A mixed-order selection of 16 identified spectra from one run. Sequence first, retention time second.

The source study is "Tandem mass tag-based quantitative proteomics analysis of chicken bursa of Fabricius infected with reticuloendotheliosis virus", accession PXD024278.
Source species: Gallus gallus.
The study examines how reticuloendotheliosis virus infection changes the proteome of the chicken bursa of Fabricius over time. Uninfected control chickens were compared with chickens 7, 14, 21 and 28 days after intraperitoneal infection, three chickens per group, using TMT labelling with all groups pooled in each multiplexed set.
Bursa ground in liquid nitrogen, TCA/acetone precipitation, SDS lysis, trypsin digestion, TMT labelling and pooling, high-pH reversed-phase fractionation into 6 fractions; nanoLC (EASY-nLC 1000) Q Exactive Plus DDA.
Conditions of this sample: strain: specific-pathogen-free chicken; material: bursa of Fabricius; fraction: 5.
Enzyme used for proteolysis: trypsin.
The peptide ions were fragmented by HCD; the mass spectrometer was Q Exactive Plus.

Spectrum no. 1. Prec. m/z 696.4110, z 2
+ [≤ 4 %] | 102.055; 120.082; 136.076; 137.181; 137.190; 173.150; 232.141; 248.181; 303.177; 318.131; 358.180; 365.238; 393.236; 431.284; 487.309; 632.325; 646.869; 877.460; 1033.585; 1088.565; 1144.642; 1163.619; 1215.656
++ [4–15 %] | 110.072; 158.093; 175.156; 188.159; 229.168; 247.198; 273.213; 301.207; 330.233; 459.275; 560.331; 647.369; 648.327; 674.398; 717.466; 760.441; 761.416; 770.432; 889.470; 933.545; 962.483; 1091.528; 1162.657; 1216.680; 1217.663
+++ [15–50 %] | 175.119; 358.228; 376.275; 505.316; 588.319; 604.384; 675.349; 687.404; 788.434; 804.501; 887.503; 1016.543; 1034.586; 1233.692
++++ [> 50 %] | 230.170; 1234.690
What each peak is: y1 +K(tmt) = 376.275, y2 +E = 505.316, y3 +V = 604.384, y4 +L = 717.466, y5 +S = 804.501, y6 +E = 933.545, y7 +T = 1034.586, b1 +(tmt)-Q = 358.228, b2 +T = 459.275, b3 +E = 588.319, b4 +S = 675.349, b5 +L = 788.434, b6 +V = 887.503, b7 +E = 1016.543, y2-H2O = 487.309, a1 = 330.233, a2 = 431.284, a5 = 760.441, p-H2O++ = 687.404, internal-TES = 318.131, immonium E = 102.055, tag ion = 230.170
Peptide call: (tmt)-QTESLVEK(tmt) (99%)
RT (min): 16.4

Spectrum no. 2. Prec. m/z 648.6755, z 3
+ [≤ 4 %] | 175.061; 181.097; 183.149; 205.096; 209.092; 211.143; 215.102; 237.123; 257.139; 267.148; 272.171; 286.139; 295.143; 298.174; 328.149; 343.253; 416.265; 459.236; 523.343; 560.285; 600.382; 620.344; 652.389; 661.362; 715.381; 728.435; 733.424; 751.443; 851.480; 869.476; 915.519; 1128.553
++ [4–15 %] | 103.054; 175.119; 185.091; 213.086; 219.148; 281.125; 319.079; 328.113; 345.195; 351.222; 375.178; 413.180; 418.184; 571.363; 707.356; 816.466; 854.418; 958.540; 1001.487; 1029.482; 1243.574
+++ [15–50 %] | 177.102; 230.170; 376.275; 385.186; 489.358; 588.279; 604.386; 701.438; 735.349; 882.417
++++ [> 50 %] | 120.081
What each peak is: y1 +K(tmt) = 376.275, y2 +I = 489.358, y3 +D = 604.386, y4 +P = 701.438, y4++ = 351.222, y5 +D = 816.466, y6 +V = 915.519, b1 +(tmt)-D = 345.195, b2 +N = 459.236, b3 +E = 588.279, b4 +F = 735.349, b5 +F = 882.417, b6 +F = 1029.482, b7 +V = 1128.553, b8 +D = 1243.574, a3 = 560.285, a4 = 707.356, a5 = 854.418, a6 = 1001.487, internal-DP-CO = 185.091, internal-DP = 213.086, internal-VD = 215.102, internal-FF-CO = 267.148, internal-FF = 295.143, internal-DPD = 328.113, immonium F = 120.081, tag ion = 230.170
Peptide call: (tmt)-DNEFFFVDPDIK(tmt) (99%)
RT (min): 32.5

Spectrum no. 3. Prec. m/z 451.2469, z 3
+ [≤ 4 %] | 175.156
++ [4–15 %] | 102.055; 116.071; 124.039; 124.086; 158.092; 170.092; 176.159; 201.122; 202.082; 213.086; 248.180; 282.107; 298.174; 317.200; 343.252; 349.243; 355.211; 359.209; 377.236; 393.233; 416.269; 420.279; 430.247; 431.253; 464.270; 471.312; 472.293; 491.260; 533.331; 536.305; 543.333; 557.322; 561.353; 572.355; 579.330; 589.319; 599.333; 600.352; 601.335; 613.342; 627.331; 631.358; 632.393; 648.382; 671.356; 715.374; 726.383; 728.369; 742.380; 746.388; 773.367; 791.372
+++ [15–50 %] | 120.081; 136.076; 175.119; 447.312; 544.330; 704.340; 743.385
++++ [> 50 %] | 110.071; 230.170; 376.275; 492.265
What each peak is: y1 +K(tmt) = 376.275, y2 +A = 447.312, y3 +N = 561.353, y4 +S = 648.382, b1 +(tmt)-F = 377.236, b2 +D = 492.265, b3 +P = 589.319, b4 +D = 704.340, b5 +S = 791.372, y3-NH3 = 544.330, y4-NH3 = 631.358, y5-NH3 = 746.388, b5-H2O = 773.367, a1 = 349.243, a2 = 464.270, internal-SN = 202.082, internal-DP = 213.086, immonium F = 120.081, tag ion = 230.170
Peptide call: (tmt)-FDPDSNAK(tmt) (99%)
RT (min): 16.3

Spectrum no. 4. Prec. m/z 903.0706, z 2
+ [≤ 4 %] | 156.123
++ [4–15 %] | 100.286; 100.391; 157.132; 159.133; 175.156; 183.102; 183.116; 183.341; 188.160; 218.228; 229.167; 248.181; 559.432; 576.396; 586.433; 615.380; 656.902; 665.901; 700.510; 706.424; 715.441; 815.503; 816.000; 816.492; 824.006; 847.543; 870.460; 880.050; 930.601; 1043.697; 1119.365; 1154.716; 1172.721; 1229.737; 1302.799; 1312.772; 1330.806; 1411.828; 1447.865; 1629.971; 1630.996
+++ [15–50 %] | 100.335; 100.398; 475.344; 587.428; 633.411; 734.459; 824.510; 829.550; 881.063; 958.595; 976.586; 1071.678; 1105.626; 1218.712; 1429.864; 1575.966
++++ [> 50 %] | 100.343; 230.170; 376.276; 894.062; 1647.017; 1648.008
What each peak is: y1 +K(tmt) = 376.276, y2 +V = 475.344, y3 +T = 576.396, y4 +G = 633.411, y5 +T = 734.459, y6 +I = 847.543, y7 +E = 976.586, y8 +E = 1105.626, y9 +L = 1218.712, b1 +(tmt)-K(tmt) = 587.428, b2 +L = 700.510, b3 +E = 829.550, b4 +E = 958.595, b5 +I = 1071.678, b6 +T = 1172.721, b7 +G = 1229.737, b7++ = 615.380, b8 +T = 1330.806, b8++ = 665.901, b9 +V = 1429.864, b9++ = 715.441, b6-H2O = 1154.716, b8-H2O++ = 656.902, b9-H2O++ = 706.424, a1 = 559.432, a4 = 930.601, a8 = 1302.799, p-H2O++ = 894.062, tag ion = 230.170
Peptide call: (tmt)-K(tmt)LEEITGTVK(tmt) (99%)
RT (min): 21.2

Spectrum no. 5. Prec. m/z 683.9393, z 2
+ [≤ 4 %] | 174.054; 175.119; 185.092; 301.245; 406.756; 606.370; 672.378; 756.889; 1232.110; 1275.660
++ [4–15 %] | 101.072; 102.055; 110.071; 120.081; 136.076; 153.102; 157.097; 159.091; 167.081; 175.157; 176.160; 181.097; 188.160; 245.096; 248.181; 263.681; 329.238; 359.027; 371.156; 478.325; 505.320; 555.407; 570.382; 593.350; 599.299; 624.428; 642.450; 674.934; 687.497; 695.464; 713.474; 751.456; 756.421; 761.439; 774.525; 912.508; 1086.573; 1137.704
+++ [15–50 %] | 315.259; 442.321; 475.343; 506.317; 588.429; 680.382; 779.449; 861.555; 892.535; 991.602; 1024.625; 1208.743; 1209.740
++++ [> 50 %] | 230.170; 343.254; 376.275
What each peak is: y1 +K(tmt) = 376.275, y2 +V = 475.343, y3 +L = 588.429, y4 +V = 687.497, y5 +S = 774.525, y6 +S = 861.555, y7 +Y = 1024.625, b1 +(tmt)-L = 343.254, b2 +Y = 506.317, b3 +S = 593.350, b4 +S = 680.382, b5 +V = 779.449, b6 +L = 892.535, b7 +V = 991.602, b5-H2O = 761.439, a1 = 315.259, a2 = 478.325, a5 = 751.456, p-H2O++ = 674.934, immonium Y = 136.076, tag ion = 230.170
Peptide call: (tmt)-LYSSVLVK(tmt) (99%)
RT (min): 26.8

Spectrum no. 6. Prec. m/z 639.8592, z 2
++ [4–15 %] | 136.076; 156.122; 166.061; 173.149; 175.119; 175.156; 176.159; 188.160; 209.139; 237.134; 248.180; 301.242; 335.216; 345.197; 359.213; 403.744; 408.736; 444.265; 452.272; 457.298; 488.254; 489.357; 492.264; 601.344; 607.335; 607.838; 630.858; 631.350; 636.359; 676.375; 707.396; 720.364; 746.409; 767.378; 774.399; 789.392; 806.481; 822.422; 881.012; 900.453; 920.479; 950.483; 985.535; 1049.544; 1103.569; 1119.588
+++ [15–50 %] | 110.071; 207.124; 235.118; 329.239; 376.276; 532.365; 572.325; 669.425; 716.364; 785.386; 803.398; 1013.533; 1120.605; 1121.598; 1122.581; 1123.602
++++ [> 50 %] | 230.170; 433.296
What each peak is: y1 +K(tmt) = 376.276, y3 +ME = 636.359, y4 +A = 707.396, y5 +D = 822.422, y6 +Q = 950.483, b1 +(tmt)-V = 329.239, b2 +Q = 457.298, b3 +D = 572.325, b5 +AM = 774.399, y4-H2O++ = 345.197, a1 = 301.242, a5 = 746.409, p-H2O++ = 630.858, p-NH3++ = 631.350, tag ion = 230.170
Peptide call: (tmt)-VQDAMEK(tmt) (99%)
RT (min): 15.9

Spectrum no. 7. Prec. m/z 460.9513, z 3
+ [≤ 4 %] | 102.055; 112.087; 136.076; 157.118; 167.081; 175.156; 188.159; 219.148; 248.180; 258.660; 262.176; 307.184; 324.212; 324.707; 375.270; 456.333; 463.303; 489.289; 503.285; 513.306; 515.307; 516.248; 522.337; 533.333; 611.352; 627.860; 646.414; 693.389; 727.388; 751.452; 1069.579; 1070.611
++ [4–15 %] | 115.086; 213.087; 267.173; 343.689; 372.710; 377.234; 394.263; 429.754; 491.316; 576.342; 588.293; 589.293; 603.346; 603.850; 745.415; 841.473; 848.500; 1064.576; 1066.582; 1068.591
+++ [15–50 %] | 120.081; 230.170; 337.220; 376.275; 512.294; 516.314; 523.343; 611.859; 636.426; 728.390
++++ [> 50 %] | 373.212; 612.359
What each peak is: y1 +K(tmt) = 376.275, y2 +F = 523.343, y2++ = 262.176, y3 +I = 636.426, y4 +D = 751.452, y5 +P = 848.500, b1 +(tmt)-F = 377.234, b2 +R = 533.333, b2++ = 267.173, b4 +PD = 745.415, b4++ = 373.212, b5++ +I = 429.754, b6++ +F = 503.285, b2-NH3 = 516.314, b2-NH3++ = 258.660, b3-NH3++ = 307.184, b4-NH3 = 728.390, b5-NH3 = 841.473, internal-PD = 213.087, immonium R-NH3 = 112.087, immonium F = 120.081, tag ion = 230.170
Peptide call: (tmt)-FRPDIFK(tmt) (99%)
RT (min): 23.9

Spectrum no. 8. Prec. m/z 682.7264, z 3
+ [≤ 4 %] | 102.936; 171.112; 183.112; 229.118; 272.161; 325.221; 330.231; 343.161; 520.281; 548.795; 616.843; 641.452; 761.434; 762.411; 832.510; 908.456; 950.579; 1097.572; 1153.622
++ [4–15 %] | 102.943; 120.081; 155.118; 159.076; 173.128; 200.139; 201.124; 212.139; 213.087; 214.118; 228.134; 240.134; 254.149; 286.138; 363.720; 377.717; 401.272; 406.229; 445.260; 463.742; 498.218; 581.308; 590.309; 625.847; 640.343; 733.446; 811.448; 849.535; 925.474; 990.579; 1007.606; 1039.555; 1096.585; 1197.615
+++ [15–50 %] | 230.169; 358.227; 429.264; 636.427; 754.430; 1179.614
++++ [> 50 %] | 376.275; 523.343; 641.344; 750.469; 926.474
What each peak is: y1 +K(tmt) = 376.275, y2 +F = 523.343, y3 +L = 636.427, y4 +N = 750.469, y5 +V = 849.535, y6 +T = 950.579, y7 +G = 1007.606, b1 +(tmt)-Q = 358.227, b2 +A = 429.264, b4 +PD = 641.344, b5 +I = 754.430, b6 +G = 811.448, b7 +D = 926.474, b8 +L = 1039.555, b9 +G = 1096.585, y4-NH3 = 733.446, y5-NH3 = 832.510, y7-NH3 = 990.579, b7-H2O = 908.456, b10-H2O = 1179.614, a1 = 330.231, a2 = 401.272, internal-GT = 159.076, internal-IG = 171.112, internal-TV-CO = 173.128, internal-TV-H2O = 183.112, internal-NL-CO = 200.139, internal-TV = 201.124, internal-PD = 213.087, internal-VN = 214.118, internal-NL = 228.134, internal-DI = 229.118, internal-LGT-H2O = 254.149, internal-LGT = 272.161, internal-DIG = 286.138, internal-GDLG = 343.161, internal-PDIGD = 498.218, immonium F = 120.081, tag ion = 230.169
Peptide call: (tmt)-QAPDIGDLGTVNLFK(tmt) (99%)
RT (min): 32.0

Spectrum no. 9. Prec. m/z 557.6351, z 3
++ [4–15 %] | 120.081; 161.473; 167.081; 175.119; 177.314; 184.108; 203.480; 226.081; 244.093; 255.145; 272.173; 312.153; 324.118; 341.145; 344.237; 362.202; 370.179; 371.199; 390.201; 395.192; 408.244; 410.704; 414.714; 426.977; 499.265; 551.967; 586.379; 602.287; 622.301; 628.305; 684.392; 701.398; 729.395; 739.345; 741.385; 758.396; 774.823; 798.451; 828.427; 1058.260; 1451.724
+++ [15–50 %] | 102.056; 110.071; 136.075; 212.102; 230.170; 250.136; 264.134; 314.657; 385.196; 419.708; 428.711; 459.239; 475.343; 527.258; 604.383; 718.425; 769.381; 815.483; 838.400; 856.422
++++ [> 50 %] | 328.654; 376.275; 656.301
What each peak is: y1 +K(tmt) = 376.275, y2 +V = 475.343, y3 +E = 604.383, y4 +N = 718.425, y5 +P = 815.483, y5++ = 408.244, b1 +(tmt)-C(cam) = 390.201, b2 +H = 527.258, b2++ = 264.134, b3 +E = 656.301, b3++ = 328.654, b4 +L = 769.381, b4++ = 385.196, b5 +S = 856.422, b5++ = 428.711, y3-H2O = 586.379, y4-NH3 = 701.398, y5-NH3 = 798.451, b5-H2O = 838.400, b5-H2O++ = 419.708, a1 = 362.202, a2 = 499.265, a3 = 628.305, a4 = 741.385, a5 = 828.427, internal-PN-CO = 184.108, internal-PN = 212.102, internal-NE-H2O = 226.081, internal-NE = 244.093, internal-PNE = 341.145, immonium E = 102.056, immonium H = 110.071, tag ion = 230.170
Peptide call: (tmt)-C(cam)HELSPNEVK(tmt) (99%)
Probable co-eluting peptide: (tmt)-GGDYFYHSENPR (3+), giving y1 = 175.119, y2 = 272.173, b3 = 459.239, y5 = 602.287, b4 = 622.301, y6 = 739.345
RT (min): 13.4

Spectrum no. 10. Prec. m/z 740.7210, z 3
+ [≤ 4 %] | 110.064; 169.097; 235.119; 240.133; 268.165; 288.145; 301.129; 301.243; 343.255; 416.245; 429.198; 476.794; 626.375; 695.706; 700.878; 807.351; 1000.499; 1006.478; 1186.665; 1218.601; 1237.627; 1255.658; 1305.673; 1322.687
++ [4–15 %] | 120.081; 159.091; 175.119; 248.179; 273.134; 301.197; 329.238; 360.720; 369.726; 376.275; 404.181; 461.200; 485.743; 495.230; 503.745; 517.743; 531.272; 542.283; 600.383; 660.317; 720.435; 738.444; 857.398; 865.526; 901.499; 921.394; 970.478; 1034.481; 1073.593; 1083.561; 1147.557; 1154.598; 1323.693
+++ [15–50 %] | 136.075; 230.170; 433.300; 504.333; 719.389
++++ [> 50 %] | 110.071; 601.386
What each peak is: y1 +K(tmt) = 376.275, y2 +G = 433.300, y3 +A = 504.333, y4 +P = 601.386, y4++ = 301.197, y5 +H = 738.444, y5++ = 369.726, y6 +Y = 901.499, y8 +AT = 1073.593, y9 +I = 1186.665, b1 +(tmt)-W = 416.245, b2 +D = 531.272, b3 +E = 660.317, b4 +M(ox) = 807.351, b5 +N = 921.394, b6 +I = 1034.481, b7 +I = 1147.557, b8 +A = 1218.601, b5-CH4SO = 857.398, b6-CH4SO = 970.478, b7-CH4SO = 1083.561, b8-CH4SO = 1154.598, a6 = 1006.478, p-CH4SO+++ = 719.389, internal-PA = 169.097, internal-HP = 235.119, internal-YH-CO = 273.134, internal-YH = 301.129, immonium H = 110.071, immonium Y = 136.075, immonium W = 159.091, tag ion = 230.170
Peptide call: (tmt)-WDEM(ox)NIIATYHPAGK(tmt) (99%)
RT (min): 24.9

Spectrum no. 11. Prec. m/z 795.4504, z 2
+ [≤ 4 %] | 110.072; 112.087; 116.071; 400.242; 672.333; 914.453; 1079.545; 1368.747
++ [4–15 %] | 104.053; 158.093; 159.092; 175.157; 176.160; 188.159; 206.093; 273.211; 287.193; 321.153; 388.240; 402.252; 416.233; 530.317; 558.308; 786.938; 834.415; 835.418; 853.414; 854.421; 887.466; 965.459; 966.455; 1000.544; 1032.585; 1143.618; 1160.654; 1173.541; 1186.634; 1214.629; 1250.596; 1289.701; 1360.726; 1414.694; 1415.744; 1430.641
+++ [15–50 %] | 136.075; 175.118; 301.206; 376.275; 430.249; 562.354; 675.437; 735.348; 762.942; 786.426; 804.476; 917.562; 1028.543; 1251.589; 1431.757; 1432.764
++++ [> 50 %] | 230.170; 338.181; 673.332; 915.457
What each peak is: y1 +K(tmt) = 376.275, y2 +W = 562.354, y3 +L = 675.437, y4 +E = 804.476, y5 +I = 917.562, y6 +D = 1032.585, y7 +Q = 1160.654, y8 +E = 1289.701, b1 +(tmt)-A = 301.206, b2 +E = 430.249, b3 +Q = 558.308, b4 +D = 673.332, b5 +I = 786.426, b6 +E = 915.457, b7 +L = 1028.543, b8 +W = 1214.629, y7-NH3 = 1143.618, a1 = 273.211, a2 = 402.252, a3 = 530.317, a6 = 887.466, a7 = 1000.544, a8 = 1186.634, p-NH3++ = 786.938, immonium W = 159.092, tag ion = 230.170
Peptide call: (tmt)-AEQDIELWK(tmt) (99%)
RT (min): 26.6

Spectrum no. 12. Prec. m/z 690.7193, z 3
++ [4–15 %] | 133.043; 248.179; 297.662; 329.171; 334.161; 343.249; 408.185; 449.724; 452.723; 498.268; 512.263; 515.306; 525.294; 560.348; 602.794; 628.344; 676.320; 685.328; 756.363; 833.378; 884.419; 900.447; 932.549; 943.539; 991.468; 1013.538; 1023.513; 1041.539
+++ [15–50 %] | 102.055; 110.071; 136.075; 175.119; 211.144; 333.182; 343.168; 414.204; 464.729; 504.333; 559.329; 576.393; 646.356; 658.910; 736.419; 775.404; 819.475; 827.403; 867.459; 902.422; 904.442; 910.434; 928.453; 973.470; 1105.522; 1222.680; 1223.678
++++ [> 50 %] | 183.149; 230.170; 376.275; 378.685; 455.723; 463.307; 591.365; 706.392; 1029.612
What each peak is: y1 +K(tmt) = 376.275, y2 +Q = 504.333, y3 +S = 591.365, y4 +D = 706.392, y5 +L = 819.475, y7 +PI = 1029.612, y7++ = 515.306, b3 +(tmt)-HGT = 525.294, b4 +C(cam) = 685.328, b4++ = 343.168, b5 +A = 756.363, b5++ = 378.685, b6 +A = 827.403, b6++ = 414.204, b7 +T = 928.453, b7++ = 464.729, b8 +L = 1041.539, b4-H2O++ = 334.161, b7-H2O = 910.434, b7-H2O++ = 455.723, b8-H2O = 1023.513, b8-H2O++ = 512.263, a8 = 1013.538, internal-LP-CO = 183.149, internal-LP = 211.144, immonium H = 110.071, immonium C(cam) = 133.043, tag ion = 230.170
Peptide call: (tmt)-HGTC(cam)AATLPILDSQK(tmt) (99%)
RT (min): 22.5

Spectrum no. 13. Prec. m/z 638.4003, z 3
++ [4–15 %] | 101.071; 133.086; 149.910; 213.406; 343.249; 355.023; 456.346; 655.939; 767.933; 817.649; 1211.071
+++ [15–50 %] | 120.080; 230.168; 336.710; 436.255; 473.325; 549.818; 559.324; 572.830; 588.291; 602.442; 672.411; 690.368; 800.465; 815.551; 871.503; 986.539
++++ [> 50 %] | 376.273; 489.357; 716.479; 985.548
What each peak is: y1 +K(tmt) = 376.273, y2 +L = 489.357, y3 +L = 602.442, y4 +N = 716.479, y5 +V = 815.551, b1 +(tmt)-I = 343.249, b3 +SE = 559.324, b4 +L = 672.411, b5 +Q = 800.465, b6 +A = 871.503, b7 +N = 985.548, immonium Q = 101.071, tag ion = 230.168
Peptide call: (tmt)-ISELQANIVNLLK(tmt) (99%)
RT (min): 36.0

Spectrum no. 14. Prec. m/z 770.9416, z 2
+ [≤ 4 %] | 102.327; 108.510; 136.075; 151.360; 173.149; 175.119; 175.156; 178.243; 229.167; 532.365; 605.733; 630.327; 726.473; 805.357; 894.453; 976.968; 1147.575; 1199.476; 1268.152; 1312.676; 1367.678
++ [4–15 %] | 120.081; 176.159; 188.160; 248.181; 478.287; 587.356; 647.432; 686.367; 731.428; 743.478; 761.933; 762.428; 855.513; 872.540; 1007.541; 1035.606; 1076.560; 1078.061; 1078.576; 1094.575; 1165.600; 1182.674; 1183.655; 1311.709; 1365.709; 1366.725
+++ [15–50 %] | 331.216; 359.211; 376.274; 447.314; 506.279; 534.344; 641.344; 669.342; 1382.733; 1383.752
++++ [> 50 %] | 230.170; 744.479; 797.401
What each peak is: y1 +K(tmt) = 376.274, y2 +A = 447.314, y3 +S = 534.344, y4 +L = 647.432, y5 +P = 744.479, y6 +Q = 872.540, y7 +Y = 1035.606, y8 +F = 1182.674, b1 +(tmt)-E = 359.211, b2 +F = 506.279, b3 +Y = 669.342, b4 +Q = 797.401, b5 +P = 894.453, b6 +L = 1007.541, b7 +S = 1094.575, b8 +A = 1165.600, y5-H2O = 726.473, y6-NH3 = 855.513, b7-H2O = 1076.560, a1 = 331.216, a2 = 478.287, a3 = 641.344, p-H2O++ = 761.933, p-NH3++ = 762.428, immonium F = 120.081, immonium Y = 136.075, tag ion = 230.170
Peptide call: (tmt)-EFYQPLSAK(tmt) (99%)
RT (min): 23.7

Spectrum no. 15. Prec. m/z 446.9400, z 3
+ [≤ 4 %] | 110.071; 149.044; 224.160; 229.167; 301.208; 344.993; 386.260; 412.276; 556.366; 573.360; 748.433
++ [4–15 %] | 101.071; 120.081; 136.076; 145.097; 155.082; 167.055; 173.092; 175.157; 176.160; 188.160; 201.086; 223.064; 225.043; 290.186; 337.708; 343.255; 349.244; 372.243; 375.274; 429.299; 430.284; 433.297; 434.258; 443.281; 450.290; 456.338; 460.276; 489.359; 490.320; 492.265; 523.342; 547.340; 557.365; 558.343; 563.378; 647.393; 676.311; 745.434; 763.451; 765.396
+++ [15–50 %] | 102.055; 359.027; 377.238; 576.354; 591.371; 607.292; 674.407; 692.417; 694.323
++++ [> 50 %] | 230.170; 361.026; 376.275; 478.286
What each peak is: y1 +K(tmt) = 376.275, y2++ +A = 224.160, y3 +E = 576.354, y4 +A = 647.393, y5 +T = 748.433, b1 +(tmt)-F = 377.238, b2 +T = 478.286, b3 +I = 591.371, b4 +T = 692.417, b5 +A = 763.451, y2-H2O = 429.299, y2-NH3 = 430.284, y3-H2O = 558.343, b2-H2O = 460.276, b3-H2O = 573.360, b4-H2O = 674.407, a1 = 349.244, a2 = 450.290, a3 = 563.378, internal-TA-CO = 145.097, internal-TA-H2O = 155.082, internal-TA = 173.092, internal-AE = 201.086, immonium E = 102.055, immonium F = 120.081, tag ion = 230.170
Peptide call: (tmt)-FTITAEAK(tmt) (99%)
RT (min): 22.9

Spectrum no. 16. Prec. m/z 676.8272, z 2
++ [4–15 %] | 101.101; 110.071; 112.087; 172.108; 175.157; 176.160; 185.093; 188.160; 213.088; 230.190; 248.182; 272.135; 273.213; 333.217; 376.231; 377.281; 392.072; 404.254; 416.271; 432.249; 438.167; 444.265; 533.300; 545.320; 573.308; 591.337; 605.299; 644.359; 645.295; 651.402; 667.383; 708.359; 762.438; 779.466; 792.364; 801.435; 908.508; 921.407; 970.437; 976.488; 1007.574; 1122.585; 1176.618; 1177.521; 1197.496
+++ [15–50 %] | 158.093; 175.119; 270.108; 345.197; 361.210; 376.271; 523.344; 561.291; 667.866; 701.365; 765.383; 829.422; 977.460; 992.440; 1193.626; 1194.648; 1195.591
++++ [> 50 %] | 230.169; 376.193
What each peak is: y1 +R = 175.119, y4 +SGG = 376.193, y7 +GPD = 645.295, y8 +F = 792.364, y9 +E = 921.407, y10 +A = 992.440, b1 +(tmt)-M = 361.210, b2 +A = 432.249, b3 +E = 561.291, b4 +F = 708.359, b5 +G = 765.383, b7 +PD = 977.460, y1-NH3 = 158.093, y3-NH3 = 272.135, a1 = 333.217, a2 = 404.254, a3 = 533.300, internal-GPD = 270.108, immonium R-NH3 = 112.087, tag ion = 230.169
Peptide call: (tmt)-MAEFGPDSGGR (99%)
RT (min): 17.0